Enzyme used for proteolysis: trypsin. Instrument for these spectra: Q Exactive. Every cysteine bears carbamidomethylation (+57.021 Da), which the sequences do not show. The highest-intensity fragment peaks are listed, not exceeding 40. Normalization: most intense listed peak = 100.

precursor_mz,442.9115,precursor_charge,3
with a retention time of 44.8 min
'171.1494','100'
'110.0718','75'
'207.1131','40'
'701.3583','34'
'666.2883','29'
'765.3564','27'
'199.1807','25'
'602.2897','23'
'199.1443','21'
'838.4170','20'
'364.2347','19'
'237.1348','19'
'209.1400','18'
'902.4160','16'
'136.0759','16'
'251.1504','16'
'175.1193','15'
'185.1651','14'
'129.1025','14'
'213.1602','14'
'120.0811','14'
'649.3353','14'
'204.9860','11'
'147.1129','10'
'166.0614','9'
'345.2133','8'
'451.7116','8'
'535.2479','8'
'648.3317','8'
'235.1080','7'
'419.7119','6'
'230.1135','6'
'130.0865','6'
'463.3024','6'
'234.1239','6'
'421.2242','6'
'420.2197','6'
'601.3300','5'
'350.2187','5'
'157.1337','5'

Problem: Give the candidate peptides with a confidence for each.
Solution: VVIIHVNEM[Oxidation]TR
Est. probability: 99%
Alternative assignments: nothing close

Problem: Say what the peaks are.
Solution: imm H (110.07), a2 (171.15), y1 (175.12), internal VI-CO (185.17), b2 (199.14), internal HV-CO (209.14), internal VI (213.16), internal HV (237.13), internal IH (251.15), internal IHV (350.22), internal IIH (364.23), y7-CH4SO^2 (419.71), y7^2 (451.71), internal VIIH (463.30), y5-CH4SO (602.29), y5 (666.29), y6-CH4SO (701.36), y6 (765.36), y7-CH4SO (838.42), y7 (902.42)

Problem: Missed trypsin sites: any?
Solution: No, none.

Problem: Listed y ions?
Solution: y1, y5, y6 and y7.

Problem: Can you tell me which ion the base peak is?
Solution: Identity of m/z 171.1494: a2 - the first 2 residues (VV), charge 1+, minus CO.